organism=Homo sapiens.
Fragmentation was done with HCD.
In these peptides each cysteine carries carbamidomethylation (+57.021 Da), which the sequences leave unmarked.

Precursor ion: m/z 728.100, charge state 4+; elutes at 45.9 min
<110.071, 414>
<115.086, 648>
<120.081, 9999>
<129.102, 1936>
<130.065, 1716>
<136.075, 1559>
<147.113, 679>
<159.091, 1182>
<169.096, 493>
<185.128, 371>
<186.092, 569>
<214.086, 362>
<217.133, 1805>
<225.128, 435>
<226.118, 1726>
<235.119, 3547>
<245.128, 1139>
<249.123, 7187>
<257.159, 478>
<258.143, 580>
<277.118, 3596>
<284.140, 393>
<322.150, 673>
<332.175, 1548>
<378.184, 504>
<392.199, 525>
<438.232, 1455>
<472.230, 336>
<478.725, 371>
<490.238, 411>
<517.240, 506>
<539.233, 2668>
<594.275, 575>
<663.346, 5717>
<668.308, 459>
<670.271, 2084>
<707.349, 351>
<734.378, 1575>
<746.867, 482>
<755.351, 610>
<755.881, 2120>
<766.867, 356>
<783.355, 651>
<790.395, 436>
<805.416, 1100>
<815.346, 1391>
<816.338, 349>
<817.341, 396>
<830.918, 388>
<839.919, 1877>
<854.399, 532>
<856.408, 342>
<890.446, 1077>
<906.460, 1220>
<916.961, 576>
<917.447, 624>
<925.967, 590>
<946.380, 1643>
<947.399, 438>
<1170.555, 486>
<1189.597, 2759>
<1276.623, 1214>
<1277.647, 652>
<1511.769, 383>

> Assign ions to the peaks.
147.11 y1 +K | 438.23 y3 +YQ | 663.35 y5 +PQ | 332.18 y5²⁺ | 734.38 y6 +A | 805.42 y7 +A | 906.46 y8 +T | 1189.60 y10 +PW | 1276.62 y11 +S | 707.35 y12²⁺ +H | 755.88 y13²⁺ +P | 839.92 y15²⁺ +PA | 890.45 y16²⁺ +T | 925.97 y17²⁺ +A | 277.12 b2 +FE | 668.31 b5 +PFF | 815.35 b6 +M(ox) | 946.38 b7 +M | 129.10 y1-H2O | 257.16 y2-H2O | 258.14 y2-NH3 | 746.87 y13-H2O²⁺ | 830.92 y15-H2O²⁺ | 916.96 y17-H2O²⁺ | 917.45 y17-NH3²⁺ | 249.12 a2 | 169.10 int. PA | 185.13 int. IA | 217.13 int. PF-CO | 226.12 int. PQ | 235.12 int. PH | 245.13 int. PF | 284.14 int. PW | 322.15 int. PHS | 392.20 int. PFF | 490.24 int. PAPHS | 517.24 int. PQYQ | 539.23 int. PFFM(ox) | 670.27 int. PFFM(ox)M | 783.36 int. PFFM(ox)MI | 110.07 H immonium | 120.08 F immonium | 136.08 Y immonium | 159.09 W immonium

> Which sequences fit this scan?
FEPFFM(ox)MIATPAPHSPWTAAPQYQK
Confidence: high
Also possible: FEPFFMM(ox)IATPAPHSPWTAAPQYQK - very low

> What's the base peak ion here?
Peak at m/z 120.081, assigned F immonium: the immonium ion of phenylalanine.

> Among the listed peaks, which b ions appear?
b2, b5, b6 and b7.